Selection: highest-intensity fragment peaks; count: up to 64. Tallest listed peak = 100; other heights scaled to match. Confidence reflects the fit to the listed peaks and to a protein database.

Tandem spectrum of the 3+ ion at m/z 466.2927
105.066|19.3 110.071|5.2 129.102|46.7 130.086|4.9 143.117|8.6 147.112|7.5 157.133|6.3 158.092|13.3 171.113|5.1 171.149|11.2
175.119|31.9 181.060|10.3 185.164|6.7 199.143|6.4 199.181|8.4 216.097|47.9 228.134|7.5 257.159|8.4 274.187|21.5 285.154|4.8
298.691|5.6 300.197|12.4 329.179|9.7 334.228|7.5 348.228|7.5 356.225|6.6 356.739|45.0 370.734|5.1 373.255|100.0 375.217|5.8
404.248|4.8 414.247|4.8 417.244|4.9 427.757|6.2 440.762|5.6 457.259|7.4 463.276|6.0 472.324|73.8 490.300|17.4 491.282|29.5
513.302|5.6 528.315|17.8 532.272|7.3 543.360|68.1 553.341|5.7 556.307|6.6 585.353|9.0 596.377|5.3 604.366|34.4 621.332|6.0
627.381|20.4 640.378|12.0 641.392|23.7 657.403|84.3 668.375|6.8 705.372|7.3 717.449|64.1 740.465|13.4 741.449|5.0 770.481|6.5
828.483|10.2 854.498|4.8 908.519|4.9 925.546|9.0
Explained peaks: 175.119 is y1+ +R; 274.187 is y2+ +V; 373.255 is y3+ +V; 472.324 is y4+ +V; 543.360 is y5+ +A; 657.403 is y6+ +N; 770.481 is y7+ +L; 585.353 is y11++; 528.315 is b5+; 627.381 is b6+ +V; 740.465 is b7+ +L; 370.734 is b7++; 427.757 is b8++ +N; 925.546 is b9+ +A; 463.276 is b9++; 158.092 is y1-NH3+; 257.159 is y2-NH3+; 356.225 is y3-NH3+; 640.378 is y6-NH3+; 908.519 is b9-NH3+; 553.341 is b11-H2O++; 143.117 is int AV-CO; 171.113 is int AV; 171.149 is int VV-CO; 199.143 is int VV; 228.134 is int LN; 285.154 is int NAV
Peptide candidates: {"VKKGDVLNAVVVR": "very high, 98%"}
Modified residues: none | Formula: C62H113N19O17 | Calculated mass: 1395.8562 Da | Share of listed intensity explained: 52% | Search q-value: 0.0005 | Neutral mass: 1395.856 Da

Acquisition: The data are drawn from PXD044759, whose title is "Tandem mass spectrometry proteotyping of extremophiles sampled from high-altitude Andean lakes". Sample details: organism: unclassified Chromatiaceae bacterium; strain: isolate SS13; material: cells. Digestion of the proteins employed trypsin. MS instrument: Q Exactive HF.